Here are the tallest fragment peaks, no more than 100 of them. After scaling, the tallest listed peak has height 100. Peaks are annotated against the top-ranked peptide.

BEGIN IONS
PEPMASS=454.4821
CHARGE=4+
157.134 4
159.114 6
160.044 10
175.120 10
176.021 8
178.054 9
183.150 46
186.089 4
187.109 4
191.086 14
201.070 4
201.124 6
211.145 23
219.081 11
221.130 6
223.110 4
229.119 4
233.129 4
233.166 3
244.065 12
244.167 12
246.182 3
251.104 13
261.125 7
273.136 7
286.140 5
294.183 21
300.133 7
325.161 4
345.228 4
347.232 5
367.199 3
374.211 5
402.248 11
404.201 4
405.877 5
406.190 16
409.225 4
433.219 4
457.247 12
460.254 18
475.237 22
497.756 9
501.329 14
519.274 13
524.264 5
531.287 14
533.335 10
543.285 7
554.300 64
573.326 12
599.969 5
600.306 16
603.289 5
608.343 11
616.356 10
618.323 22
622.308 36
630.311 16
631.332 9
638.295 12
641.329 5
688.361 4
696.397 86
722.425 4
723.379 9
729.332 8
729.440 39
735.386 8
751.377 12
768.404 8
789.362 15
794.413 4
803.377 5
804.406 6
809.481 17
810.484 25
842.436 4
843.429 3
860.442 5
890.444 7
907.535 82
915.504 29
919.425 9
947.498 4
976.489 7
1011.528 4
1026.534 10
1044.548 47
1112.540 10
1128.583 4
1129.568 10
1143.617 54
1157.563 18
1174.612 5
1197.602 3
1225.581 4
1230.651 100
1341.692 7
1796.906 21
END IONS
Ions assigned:
ion	m/z
y(2) +FK	294.18
y(3) +Y	457.25
y(4) +P	554.30
y(5) +S	641.33
y(7) +DY	919.43
y(8)²⁺ +K	524.26
b(1) +[Carbamidomethyl]-Q	186.09
b(6)	768.40
b(8) +KD	1011.53
b(2)-NH3	325.16
b(5)-NH3	638.30
b(6)-NH3	751.38
b(8)-NH3²⁺	497.76
b(9)-NH3	1157.56
b(10)-H2O²⁺	622.31
Candidate sequences:
#1 [Carbamidomethyl]-QRPSEIKDYSPYFK | 55%
#2 QRPSE[Carbamidomethyl]IKDYSPYFK | 5%
#3 anything else | 40%

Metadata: Species sampled: Homo sapiens. Enzymatic digestion was performed using trypsin. Recorded on Orbitrap Exploris 480. Peaks come from MaxQuant's processed lists, in which most multiply charged fragments are given as 1+.